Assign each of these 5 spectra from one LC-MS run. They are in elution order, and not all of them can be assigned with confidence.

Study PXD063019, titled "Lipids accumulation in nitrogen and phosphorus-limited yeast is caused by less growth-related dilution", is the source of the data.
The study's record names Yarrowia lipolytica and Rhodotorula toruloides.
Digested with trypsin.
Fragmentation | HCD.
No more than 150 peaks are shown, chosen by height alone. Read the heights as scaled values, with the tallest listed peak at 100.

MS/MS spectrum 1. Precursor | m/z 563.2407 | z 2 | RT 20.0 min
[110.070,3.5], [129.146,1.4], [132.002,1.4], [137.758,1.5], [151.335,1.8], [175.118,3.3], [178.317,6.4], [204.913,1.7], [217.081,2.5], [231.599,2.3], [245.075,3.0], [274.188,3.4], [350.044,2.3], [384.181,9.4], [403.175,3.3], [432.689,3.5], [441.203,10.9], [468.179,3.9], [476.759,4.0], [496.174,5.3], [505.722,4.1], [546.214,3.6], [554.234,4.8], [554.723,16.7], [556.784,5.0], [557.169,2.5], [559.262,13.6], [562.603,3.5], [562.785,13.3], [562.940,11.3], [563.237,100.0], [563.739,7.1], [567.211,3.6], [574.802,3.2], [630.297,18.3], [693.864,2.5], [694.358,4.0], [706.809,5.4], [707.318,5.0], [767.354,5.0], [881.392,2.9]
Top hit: no confident match

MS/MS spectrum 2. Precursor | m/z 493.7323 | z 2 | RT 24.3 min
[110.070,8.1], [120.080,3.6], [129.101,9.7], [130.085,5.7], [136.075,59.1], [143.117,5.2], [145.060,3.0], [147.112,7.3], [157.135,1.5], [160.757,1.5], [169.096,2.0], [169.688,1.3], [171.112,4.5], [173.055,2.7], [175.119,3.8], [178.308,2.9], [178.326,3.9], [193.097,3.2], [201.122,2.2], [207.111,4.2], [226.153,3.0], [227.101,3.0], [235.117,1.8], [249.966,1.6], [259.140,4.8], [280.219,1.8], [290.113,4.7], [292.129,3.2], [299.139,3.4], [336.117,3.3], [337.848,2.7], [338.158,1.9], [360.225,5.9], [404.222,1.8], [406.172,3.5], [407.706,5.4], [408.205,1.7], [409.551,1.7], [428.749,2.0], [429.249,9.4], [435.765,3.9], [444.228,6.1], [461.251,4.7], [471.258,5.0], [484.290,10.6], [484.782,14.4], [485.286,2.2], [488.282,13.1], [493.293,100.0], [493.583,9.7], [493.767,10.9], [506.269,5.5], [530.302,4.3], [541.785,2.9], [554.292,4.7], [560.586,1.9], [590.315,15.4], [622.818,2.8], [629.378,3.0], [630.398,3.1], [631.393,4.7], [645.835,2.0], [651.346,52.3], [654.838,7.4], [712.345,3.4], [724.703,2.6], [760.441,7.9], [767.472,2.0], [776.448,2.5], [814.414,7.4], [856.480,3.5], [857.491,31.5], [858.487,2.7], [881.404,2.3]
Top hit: DGYYQNVK
Confidence: moderate
Fragment assignments:
| m/z | ion |
|---|---|
| 129.101 | y(1)-18 |
| 130.085 | y(1)-17 |
| 136.075 | immonium Y |
| 145.060 | a(2) |
| 147.112 | y(1) |
| 173.055 | b(2) |
| 336.117 | b(3) |
| 360.225 | y(3) |
| 406.172 | internal YQN |
| 407.706 | y(6)^2+ |
| 408.205 | y(6)^2+ 13C |
| 471.258 | y(4)-17 |
| 488.282 | y(4) |
| 651.346 | y(5) |
| 814.414 | y(6) |

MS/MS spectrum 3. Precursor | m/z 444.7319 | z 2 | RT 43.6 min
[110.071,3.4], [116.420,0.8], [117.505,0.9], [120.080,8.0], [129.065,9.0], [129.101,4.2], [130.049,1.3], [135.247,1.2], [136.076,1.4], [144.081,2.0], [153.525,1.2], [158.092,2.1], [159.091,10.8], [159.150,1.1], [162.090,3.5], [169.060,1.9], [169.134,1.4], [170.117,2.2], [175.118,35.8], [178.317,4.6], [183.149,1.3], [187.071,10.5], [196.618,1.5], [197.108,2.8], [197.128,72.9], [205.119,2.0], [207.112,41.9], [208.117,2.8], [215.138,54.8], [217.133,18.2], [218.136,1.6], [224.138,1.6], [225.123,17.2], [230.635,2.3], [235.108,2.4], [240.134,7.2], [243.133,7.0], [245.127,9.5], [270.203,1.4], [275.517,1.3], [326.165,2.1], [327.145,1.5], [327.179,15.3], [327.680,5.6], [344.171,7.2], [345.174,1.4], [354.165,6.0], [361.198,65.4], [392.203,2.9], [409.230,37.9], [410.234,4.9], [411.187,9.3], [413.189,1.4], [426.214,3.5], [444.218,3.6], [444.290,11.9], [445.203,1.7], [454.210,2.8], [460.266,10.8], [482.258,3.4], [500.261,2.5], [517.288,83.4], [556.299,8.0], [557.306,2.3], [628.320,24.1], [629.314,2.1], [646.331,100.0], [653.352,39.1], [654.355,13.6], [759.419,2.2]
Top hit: EIEGVWR
Confidence: very high
Calculated monoisotopic mass: 887.4501 Da
Matched intensity: 54%
Residues whose order the peaks leave open: none
Fragment assignments:
| m/z | ion |
|---|---|
| 158.092 | y(1)-17 |
| 159.091 | immonium W |
| 169.060 | internal EG-18 |
| 175.118 | y(1) |
| 187.071 | internal EG |
| 215.138 | a(2) |
| 225.123 | b(2)-18 |
| 243.133 | b(2) |
| 344.171 | y(2)-17 |
| 345.174 | y(2)-17 13C |
| 354.165 | b(3)-18 |
| 361.198 | y(2) |
| 411.187 | b(4)-18 |
| 460.266 | y(3) |
| 500.261 | y(4)-17 |
| 517.288 | y(4) |
| 628.320 | y(5)-18 |
| 646.331 | y(5) |
| 759.419 | y(6) |

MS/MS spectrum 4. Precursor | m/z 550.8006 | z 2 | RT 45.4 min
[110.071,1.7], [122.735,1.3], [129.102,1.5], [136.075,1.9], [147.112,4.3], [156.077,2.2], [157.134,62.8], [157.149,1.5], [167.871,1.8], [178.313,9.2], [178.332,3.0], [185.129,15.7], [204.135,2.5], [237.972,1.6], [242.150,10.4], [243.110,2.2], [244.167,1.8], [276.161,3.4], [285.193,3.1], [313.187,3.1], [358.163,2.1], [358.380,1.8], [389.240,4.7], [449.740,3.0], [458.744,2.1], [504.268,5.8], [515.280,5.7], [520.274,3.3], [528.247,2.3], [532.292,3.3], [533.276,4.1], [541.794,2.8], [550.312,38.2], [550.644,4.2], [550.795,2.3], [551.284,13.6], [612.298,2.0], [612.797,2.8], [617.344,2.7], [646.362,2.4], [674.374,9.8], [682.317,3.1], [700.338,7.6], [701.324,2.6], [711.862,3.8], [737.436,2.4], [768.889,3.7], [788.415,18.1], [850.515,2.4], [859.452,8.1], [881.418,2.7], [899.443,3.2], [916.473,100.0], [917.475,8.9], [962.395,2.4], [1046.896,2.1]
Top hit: IAQSLAADSPK
Confidence: very low
Fragment assignments:
| m/z | ion |
|---|---|
| 129.102 | y(1)-18 |
| 147.112 | y(1) |
| 157.134 | a(2) |
| 185.129 | b(2) |
| 244.167 | y(2) |
| 285.193 | a(3) |
| 313.187 | b(3) |
| 449.740 | y(9)-18^2+ |
| 458.744 | y(9)^2+ |
| 541.794 | precursor-18^2+ |
| 788.415 | y(8) |
| 899.443 | y(9)-17 |
| 916.473 | y(9) |
| 917.475 | y(9) 13C |

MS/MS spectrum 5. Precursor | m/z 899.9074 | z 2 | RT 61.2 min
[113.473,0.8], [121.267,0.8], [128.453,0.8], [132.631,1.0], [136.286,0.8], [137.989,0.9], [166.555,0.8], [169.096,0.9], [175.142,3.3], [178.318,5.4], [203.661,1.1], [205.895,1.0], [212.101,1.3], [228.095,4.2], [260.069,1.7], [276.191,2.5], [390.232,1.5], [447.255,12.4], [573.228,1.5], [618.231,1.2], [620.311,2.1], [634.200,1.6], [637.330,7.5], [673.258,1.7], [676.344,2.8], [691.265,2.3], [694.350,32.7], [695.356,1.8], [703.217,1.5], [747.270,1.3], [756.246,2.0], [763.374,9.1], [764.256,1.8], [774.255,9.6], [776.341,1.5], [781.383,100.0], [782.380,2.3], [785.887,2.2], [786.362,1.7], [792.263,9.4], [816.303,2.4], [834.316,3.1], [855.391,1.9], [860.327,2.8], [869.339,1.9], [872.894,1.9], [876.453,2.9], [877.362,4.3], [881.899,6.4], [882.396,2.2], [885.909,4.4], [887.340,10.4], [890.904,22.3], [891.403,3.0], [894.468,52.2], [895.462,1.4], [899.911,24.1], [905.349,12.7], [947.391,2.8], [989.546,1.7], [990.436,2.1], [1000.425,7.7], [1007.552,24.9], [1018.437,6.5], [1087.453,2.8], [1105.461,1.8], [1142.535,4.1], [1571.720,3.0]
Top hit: not identified